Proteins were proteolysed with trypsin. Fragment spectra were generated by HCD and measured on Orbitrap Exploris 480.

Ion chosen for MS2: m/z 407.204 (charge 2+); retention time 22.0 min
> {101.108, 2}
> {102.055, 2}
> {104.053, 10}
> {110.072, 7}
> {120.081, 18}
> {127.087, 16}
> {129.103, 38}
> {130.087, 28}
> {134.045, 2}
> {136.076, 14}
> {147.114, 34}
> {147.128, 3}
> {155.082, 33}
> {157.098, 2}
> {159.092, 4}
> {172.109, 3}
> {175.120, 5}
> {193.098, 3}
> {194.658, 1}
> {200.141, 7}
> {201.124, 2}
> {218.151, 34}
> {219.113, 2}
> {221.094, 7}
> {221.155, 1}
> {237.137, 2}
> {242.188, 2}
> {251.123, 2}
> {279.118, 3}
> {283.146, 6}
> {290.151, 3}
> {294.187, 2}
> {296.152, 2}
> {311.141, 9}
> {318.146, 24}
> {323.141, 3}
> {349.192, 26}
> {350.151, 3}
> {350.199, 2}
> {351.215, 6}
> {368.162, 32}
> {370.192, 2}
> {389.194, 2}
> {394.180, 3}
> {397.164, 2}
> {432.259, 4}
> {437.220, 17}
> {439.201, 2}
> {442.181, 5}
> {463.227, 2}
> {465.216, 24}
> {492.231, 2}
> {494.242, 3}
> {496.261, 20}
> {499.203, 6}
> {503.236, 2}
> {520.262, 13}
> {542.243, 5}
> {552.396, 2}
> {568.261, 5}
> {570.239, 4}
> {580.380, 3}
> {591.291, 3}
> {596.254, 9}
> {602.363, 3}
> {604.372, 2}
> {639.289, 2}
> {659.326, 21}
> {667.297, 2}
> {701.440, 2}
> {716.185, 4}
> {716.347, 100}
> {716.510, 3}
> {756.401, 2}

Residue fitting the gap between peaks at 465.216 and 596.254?
The gap equals 131.038 and corresponds to methionine (M), which has a residue mass of 131.040.

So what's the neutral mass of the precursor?
The calculation (m/z − 1.00728) × 2 returns 812.393 Da.

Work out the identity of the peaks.
y1 +K = 147.11 | y2 +A = 218.15 | y3 +M = 349.19 | y4 +F = 496.26 | y5 +Y = 659.33 | y6 +G = 716.35 | b2 +PG = 155.08 | b3 +Y = 318.15 | b4 +F = 465.22 | b5 +M = 596.25 | b6 +A = 667.30 | y1-H2O = 129.10 | y1-NH3 = 130.09 | y2-H2O = 200.14 | y2-NH3 = 201.12 | a2 = 127.09 | a3 = 290.15 | a4 = 437.22 | a5 = 568.26 | int. GY-CO = 193.10 | int. GY = 221.09 | int. FM-CO = 251.12 | int. FM = 279.12 | int. YF-CO = 283.15 | int. YF = 311.14 | int. GYF = 368.16 | int. YFM = 442.18 | int. GYFM = 499.20 | immonium K = 101.11 | immonium M = 104.05 | immonium F = 120.08 | immonium Y = 136.08

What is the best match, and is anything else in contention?
PGYFMAK
Estimated probability: 99%
Alternative assignments: none found

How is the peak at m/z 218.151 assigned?
The ion y2 accounts for m/z 218.151: the last 2 residues (AK), charge 1+.